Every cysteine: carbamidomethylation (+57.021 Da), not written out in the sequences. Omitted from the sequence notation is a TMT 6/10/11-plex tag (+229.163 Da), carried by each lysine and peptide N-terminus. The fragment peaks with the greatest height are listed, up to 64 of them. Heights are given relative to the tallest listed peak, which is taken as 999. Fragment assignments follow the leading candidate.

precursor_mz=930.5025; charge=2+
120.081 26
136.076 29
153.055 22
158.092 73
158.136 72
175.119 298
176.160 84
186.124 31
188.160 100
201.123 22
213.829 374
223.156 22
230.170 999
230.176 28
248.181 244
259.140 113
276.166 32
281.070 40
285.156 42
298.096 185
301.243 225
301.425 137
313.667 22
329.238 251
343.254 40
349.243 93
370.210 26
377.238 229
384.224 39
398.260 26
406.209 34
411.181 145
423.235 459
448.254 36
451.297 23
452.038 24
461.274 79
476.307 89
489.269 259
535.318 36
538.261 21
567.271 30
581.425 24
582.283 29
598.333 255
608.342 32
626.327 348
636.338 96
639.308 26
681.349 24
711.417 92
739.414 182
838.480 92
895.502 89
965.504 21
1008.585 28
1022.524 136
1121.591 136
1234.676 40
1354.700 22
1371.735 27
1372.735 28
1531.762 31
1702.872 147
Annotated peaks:
120.081 imm(F)
158.092 y1-NH3
175.119 y1
201.123 int(VT)
230.170 tag ion
259.140 y2-NH3
276.166 y2
285.156 int(GIN)
298.096 int(CH)
301.243 a1
329.238 b1
384.224 int(VGIN)
406.209 y3-NH3
411.181 int(CHL)
423.235 y3
461.274 a2
489.269 b2
538.261 y4
598.333 a3
626.327 b3
639.308 y5
711.417 a4
739.414 b4
838.480 b5
895.502 b6
965.504 y8
1008.585 b7
1022.524 y9
1121.591 y10
1234.676 y11
1354.700 y12-NH3
1371.735 y12
1372.735 y12 iso1
1531.762 y13
Proposed sequence: VCHLVGINVTDFTR, confident
Modifications: only the fixed ones
Chemical formula: C79[13C]4H135N22[15N]O23S
Calculated mass: 1858.9926 Da
Precursor error: -1.2 ppm
Bond coverage: 12 of 13
Protein match: Myosin-11 (Myh11, O08638)
Measured neutral mass: 1858.990 Da

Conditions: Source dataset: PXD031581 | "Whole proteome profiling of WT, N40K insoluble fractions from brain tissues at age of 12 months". Sample from Mus musculus. Proteins were proteolysed with trypsin. The instrument was Q Exactive HF, and the fragmentation method was HCD.